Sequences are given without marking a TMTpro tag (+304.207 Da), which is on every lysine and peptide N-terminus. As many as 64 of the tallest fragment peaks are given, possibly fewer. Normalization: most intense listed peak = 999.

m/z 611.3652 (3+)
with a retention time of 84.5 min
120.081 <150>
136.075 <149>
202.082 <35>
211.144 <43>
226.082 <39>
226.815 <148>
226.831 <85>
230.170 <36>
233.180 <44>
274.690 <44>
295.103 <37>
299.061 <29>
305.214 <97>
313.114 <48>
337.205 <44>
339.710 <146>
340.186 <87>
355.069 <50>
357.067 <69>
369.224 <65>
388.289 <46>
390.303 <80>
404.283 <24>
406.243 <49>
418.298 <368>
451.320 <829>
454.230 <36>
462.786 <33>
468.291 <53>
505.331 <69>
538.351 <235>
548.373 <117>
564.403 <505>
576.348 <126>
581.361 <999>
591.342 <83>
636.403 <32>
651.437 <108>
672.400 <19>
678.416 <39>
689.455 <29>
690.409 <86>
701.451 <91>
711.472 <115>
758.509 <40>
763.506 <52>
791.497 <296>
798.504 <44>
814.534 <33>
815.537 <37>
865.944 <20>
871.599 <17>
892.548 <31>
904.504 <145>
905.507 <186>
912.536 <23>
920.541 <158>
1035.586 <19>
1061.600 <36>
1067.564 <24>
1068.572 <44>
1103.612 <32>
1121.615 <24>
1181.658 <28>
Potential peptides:
#1 IYPLENSFIK - low
#2 LYPLENSFIK - low
These differ only by I and L, which have the same mass.
Matched peaks (first sequence): 120.081 is immonium F; 136.075 is immonium Y; 202.082 is int NS; 211.144 is int PL; 305.214 is intact tag; 340.186 is int PLE; 390.303 is a1; 418.298 is b1; 451.320 is y1; 454.230 is int PLEN; 564.403 is y2; 581.361 is b2; 678.416 is b3; 711.472 is y3; 763.506 is a4; 791.497 is b4; 798.504 is y4; 892.548 is a5; 920.541 is b5; 1103.612 is b7-H2O; 1121.615 is b7

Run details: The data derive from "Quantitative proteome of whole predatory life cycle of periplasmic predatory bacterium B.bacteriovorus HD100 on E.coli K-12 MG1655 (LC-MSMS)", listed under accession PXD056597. This one is from Bdellovibrio bacteriovorus HD100. Experimental condition: strain: HD100 and K-12 MG1655; material: cell pellet; genotype: wild type; medium: Ca/HEPES buffer. Protease: trypsin. Tandem mass spectra were obtained on Orbitrap Fusion Lumos.